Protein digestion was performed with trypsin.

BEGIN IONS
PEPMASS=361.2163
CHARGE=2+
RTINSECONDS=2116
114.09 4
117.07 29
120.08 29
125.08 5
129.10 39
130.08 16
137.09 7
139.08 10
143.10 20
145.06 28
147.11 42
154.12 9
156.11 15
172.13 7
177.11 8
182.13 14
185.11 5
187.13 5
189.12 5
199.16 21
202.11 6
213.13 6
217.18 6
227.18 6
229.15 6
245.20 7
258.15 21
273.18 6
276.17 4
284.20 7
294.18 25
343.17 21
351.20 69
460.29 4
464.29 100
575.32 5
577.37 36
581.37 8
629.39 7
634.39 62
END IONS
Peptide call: SGLLGFK (confidence 99%)
Formula: C34H56N8O9; Theoretical neutral mass: 720.4170 Da; Mass error: +1.4 ppm; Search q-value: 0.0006; Observed mass: 720.418 Da; Order taken from the database: none
Fragment ions: 464.29 (y4); 351.20 (y3); 634.39 (y6); 147.11 (y1); 577.37 (y5); 117.07 (a2); 120.08 (Imm-F); 145.06 (b2); 294.18 (y2); 258.15 (b3); 130.08 (y1-NH3); 284.20 (internal GLL); 227.18 (internal LL); 575.32 (b6); 276.17 (y2-H2O)